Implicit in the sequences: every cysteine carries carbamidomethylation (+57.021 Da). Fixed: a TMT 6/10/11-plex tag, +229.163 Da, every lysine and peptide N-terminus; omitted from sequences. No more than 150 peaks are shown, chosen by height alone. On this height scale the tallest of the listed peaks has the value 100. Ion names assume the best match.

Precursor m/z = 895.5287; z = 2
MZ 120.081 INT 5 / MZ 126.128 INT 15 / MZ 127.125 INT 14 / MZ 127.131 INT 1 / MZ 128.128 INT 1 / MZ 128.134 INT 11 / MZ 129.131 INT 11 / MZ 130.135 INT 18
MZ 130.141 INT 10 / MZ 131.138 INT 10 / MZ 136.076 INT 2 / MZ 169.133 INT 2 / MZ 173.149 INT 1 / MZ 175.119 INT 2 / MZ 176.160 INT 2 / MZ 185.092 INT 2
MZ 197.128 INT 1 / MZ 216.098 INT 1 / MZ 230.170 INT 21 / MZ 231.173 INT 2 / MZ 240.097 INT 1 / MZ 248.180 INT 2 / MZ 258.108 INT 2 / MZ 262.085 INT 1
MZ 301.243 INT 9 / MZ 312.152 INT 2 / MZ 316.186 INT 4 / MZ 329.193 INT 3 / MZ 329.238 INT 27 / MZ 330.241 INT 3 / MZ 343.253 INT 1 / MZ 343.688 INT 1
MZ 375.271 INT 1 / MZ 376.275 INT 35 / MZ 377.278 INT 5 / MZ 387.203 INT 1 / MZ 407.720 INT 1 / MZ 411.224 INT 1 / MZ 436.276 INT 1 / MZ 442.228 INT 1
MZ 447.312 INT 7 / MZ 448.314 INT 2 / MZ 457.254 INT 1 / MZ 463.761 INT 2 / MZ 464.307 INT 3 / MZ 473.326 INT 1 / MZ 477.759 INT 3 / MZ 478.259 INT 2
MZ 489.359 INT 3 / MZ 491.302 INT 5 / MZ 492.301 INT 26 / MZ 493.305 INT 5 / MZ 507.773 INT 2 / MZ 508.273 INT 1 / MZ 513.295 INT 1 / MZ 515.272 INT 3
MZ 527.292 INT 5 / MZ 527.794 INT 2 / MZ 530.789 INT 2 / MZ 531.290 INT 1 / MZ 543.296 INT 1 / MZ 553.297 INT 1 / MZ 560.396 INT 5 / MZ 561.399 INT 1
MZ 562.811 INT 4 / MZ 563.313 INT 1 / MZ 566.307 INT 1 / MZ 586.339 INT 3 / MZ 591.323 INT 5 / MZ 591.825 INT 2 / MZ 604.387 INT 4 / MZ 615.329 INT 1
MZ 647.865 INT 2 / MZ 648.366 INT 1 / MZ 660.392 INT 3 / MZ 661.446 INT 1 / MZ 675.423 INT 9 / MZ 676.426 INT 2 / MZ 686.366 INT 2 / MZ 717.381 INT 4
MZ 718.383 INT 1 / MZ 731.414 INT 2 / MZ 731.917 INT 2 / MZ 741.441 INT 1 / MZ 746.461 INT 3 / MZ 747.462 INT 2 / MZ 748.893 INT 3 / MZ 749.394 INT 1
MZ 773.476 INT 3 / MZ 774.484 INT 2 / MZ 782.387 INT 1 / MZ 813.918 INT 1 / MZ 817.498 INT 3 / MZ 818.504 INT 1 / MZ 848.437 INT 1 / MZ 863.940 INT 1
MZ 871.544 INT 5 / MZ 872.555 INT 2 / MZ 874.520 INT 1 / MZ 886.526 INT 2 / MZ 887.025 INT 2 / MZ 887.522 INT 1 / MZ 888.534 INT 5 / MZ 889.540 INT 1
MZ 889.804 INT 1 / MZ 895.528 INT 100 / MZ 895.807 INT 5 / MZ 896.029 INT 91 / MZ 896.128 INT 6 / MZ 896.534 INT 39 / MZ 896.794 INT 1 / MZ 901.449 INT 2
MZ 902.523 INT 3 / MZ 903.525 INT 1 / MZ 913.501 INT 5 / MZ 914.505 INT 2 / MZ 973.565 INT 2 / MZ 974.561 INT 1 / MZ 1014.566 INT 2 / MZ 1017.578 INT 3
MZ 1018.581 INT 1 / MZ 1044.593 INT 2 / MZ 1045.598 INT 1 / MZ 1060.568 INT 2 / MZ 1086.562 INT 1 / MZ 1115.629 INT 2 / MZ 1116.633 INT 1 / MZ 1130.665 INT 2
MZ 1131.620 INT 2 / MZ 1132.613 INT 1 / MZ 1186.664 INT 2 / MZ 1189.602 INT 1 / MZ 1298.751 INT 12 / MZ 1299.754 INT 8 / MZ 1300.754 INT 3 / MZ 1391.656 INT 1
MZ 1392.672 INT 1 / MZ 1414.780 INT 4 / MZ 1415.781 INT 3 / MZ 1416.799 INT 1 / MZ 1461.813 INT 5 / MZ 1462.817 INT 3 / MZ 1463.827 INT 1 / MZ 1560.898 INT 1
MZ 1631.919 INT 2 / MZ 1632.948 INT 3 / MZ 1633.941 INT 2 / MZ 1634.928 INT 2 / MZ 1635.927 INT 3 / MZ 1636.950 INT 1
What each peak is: precursor^2 (895.528) | precursor^2 isotope (896.029) | precursor^2 2nd isotope (896.534) | y1 (376.275) | b1 (329.238) | b2 (492.301) | whole tag (230.170) | tag reporter (130.135) | tag reporter (126.128) | tag reporter (127.125) | y11 (1298.751) | tag reporter (129.131) | tag reporter (128.134) | tag reporter (131.138) | tag reporter (130.141) | y4 (675.423) | a1 (301.243) | y11 isotope (1299.754) | b2 isotope (493.305) | y7 (888.534) | y12 (1461.813) | y2 (491.302) | y1 isotope (377.278) | y3 (604.387) | b12 (1414.780) | y5 (746.461) | y12 isotope (1462.817) | b4 (660.392) | a2 (464.307) | y6 (817.498) | b12 isotope (1415.781) | b6 (902.523) | y11 2nd isotope (1300.754) | b1 isotope (330.241) | b5 (773.476) | y8 (1017.578) | b9 (1115.629) | b8 (1044.593) | y4 isotope (676.426) | y12^2 (731.414) | b5 isotope (774.484) | precursor-H2O^2 (886.526) | b10 (1186.664) | precursor-H2O^2 isotope (887.025) | y5 isotope (747.462) | y9 (1130.665) | imm. Y (136.076) | y12^2 isotope (731.917) | whole tag isotope (231.173) | b6 isotope (903.525) | a6 (874.520) | precursor-H2O^2 2nd isotope (887.522) | tag reporter (127.131) | y6 isotope (818.504) | y8 isotope (1018.581) | y7 isotope (889.540) | y12 2nd isotope (1463.827) | internal-PALE (411.224) | tag reporter (128.128) | internal-PALEAA (553.297) | b9 isotope (1116.633) | b8 isotope (1045.598)
Call: VYPALEAAAALDK, firm
Modified residues: only the fixed ones | Calculated monoisotopic mass: 1789.0391 Da | Precursor error: +2.1 ppm | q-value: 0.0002 | Measured neutral mass: 1789.043 Da | Residues the ladder does not order: P3-A4

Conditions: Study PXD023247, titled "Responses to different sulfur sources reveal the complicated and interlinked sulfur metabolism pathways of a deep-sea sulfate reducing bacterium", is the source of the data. Source species: Oceanidesulfovibrio marinus. The proteins underwent trypsin digestion. Mass spectrometer: Q Exactive Plus. Fragmentation method: HCD.